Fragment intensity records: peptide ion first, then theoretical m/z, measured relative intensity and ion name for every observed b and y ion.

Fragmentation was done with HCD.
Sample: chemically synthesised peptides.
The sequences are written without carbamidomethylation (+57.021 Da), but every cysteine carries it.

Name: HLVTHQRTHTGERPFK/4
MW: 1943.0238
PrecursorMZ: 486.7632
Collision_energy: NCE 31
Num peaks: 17
147.113 8 y1
251.150 11 b2
370.869 2 b9+++
417.727 6 y7++
487.270 100 b8++
498.596 4 y12+++
518.606 3 b13+++
532.278 5 y13+++
555.799 4 b9++
565.301 20 y14+++
599.980 6 b15+++
602.996 13 y15+++
606.323 7 b10++
678.860 4 y11++
733.399 3 y6
747.390 3 y12++
834.447 2 y7

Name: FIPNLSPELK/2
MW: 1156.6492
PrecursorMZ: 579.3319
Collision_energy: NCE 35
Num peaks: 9
147.113 100 y1
260.197 56 y2
261.160 31 b2
449.256 98 y8++
486.292 63 y4
573.324 34 y5
686.408 31 y6
800.451 48 y7
897.504 71 y8

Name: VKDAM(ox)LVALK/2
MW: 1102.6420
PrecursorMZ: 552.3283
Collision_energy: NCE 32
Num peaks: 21
147.113 32 y1
228.171 22 b2
260.197 15 y2
331.234 25 y3
337.681 2 b6++
343.198 10 b3
387.215 2 b7++
414.235 2 b4
422.733 2 b8++
430.302 9 y4
502.794 89 y9++
543.386 6 y5
561.270 2 b5
674.354 9 b6
690.422 6 y6
761.459 18 y7
773.423 8 b7
844.460 14 b8
876.486 100 y8
957.544 7 b9
1004.581 8 y9

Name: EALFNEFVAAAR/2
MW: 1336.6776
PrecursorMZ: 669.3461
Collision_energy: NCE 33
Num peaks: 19
175.119 18 y1
201.087 83 b2
246.156 15 y2
314.171 34 b3
317.193 19 y3
388.230 56 y4
439.230 1 y8++
461.239 2 b4
487.299 50 y5
512.764 2 y9++
575.282 2 b5
634.367 77 y6
704.325 2 b6
763.410 48 y7
851.393 1 b7
877.453 100 y8
1024.521 72 y9
1137.605 12 y10
1208.642 1 y11

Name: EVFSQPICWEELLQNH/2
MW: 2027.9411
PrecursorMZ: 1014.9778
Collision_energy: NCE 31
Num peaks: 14
156.077 20 y1
229.118 46 b2
270.120 16 y2
376.187 17 b3
398.178 12 y3
511.262 29 y4
624.346 14 y5
719.843 17 y11++
753.389 13 y6
882.432 15 y7
1068.511 21 y8
1228.542 25 y9
1341.626 9 y10
1438.678 100 y11

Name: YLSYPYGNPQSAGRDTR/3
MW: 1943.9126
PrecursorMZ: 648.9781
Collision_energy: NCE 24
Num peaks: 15
175.119 1 y1
276.167 10 y2
277.155 15 b2
364.187 9 b3
494.252 1 y9++
527.250 2 b4
579.784 2 y11++
624.303 1 b5
661.316 4 y12++
709.842 100 y13++
762.385 1 y7
791.374 14 y14++
834.890 71 y15++
835.384 51 b15++
891.432 3 y16++

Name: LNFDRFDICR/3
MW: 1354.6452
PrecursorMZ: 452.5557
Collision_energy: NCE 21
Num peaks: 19
175.119 1 y1
224.620 1 y3++
228.134 14 b2
282.134 1 y4++
323.669 1 b5++
335.150 3 y2
355.668 1 y5++
375.203 1 b3
397.203 1 b6++
433.719 4 y6++
448.234 5 y3
454.717 1 b7++
491.232 12 y7++
563.261 2 y4
564.766 100 y8++
591.274 1 b9++
621.788 85 y9++
710.329 1 y5
908.426 1 b7

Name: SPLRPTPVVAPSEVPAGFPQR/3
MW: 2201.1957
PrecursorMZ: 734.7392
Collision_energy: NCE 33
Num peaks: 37
175.119 5 y1
185.092 8 b2
276.169 1 b5++
298.176 1 b3
326.692 1 b6++
375.219 4 b7++
386.709 15 y7++
400.230 10 y3
424.753 6 b8++
436.243 1 y8++
454.277 3 b4
474.287 7 b9++
509.806 5 b10++
547.299 2 y4
551.330 1 b5
558.332 1 b11++
592.807 3 y11++
601.848 1 b12++
604.320 11 y5
628.325 1 y12++
652.378 5 b6
666.370 1 b13++
675.357 9 y6
715.904 1 b14++
772.410 100 y7
848.499 21 b8
871.478 9 y8
947.567 19 b9
1000.521 4 y9
1018.604 37 b10
1087.553 6 y10
1184.606 24 y11
1202.689 1 b12
1255.643 3 y12
1331.732 9 b13
1354.711 1 y13
1430.800 4 b14

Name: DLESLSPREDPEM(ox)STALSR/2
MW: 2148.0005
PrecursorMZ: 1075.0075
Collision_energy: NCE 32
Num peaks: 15
175.119 9 y1
229.118 3 b2
262.151 2 y2
445.193 2 b4
446.272 1 y4
547.320 2 y5
634.352 1 y6
752.857 3 y13++
781.387 1 y7
896.431 10 y16++
1007.483 44 y9
1017.494 20 y18++
1027.505 10 b9
1142.532 100 b10
1368.628 5 b12